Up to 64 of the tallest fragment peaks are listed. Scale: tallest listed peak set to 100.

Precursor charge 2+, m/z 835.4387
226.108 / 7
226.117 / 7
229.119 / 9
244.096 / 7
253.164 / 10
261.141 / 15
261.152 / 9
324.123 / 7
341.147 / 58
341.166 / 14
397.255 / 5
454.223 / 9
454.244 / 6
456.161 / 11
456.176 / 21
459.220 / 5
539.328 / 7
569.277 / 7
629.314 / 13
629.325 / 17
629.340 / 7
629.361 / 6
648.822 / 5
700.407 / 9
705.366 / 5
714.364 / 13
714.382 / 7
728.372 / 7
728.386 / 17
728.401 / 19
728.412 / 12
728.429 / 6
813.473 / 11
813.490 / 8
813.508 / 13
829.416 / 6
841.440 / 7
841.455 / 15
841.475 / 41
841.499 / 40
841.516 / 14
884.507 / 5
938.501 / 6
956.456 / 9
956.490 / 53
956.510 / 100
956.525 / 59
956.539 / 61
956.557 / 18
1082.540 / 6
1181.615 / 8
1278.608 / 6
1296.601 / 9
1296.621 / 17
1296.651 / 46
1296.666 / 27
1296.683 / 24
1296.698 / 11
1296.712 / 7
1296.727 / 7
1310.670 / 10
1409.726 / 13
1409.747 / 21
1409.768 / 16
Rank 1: IRETEVIDPQDLLE
Assignment confidence: 0.99
Formula: C72H120N18O27
Error: +3.5 ppm
Explained intensity: 39%
Bond coverage: 7 of 13
Source protein: Syndecan-4 (SDC4, P31431)
Neutral mass: 1668.863 Da
Residues whose order the peaks leave open: I1-E5, P9-Q10, L13-E14
Assigned peaks:
y2: 261.141
y6: 714.364
b5: 629.325
b6: 728.401
b7: 841.475
b8: 956.510
b10: 1181.615
b11: 1296.651
b11^2: 648.822
b12: 1409.726
b12^2: 705.366
b2-NH3: 253.164
b8-H2O: 938.501
b11-H2O: 1278.608
a6: 700.407
a7: 813.490
int DPQ: 341.147
int IDPQ: 454.223
int DPQD: 456.176

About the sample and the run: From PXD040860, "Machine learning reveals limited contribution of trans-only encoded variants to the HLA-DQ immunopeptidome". Source organism: Homo sapiens. Experimental condition: run type: fraction series; strain: IHW09063; material: HLA-homozygous B lymphoblastoid cells; medium: RPMI with 15% fetal bovine serum and sodium pyruvate; extract: HLA-DQ-bound peptides (SPVL3 antibody affinity eluate); fraction: RP-HPLC fraction 23. The peptides were not produced by a protease digestion step. Instrument used: TripleTOF 5600.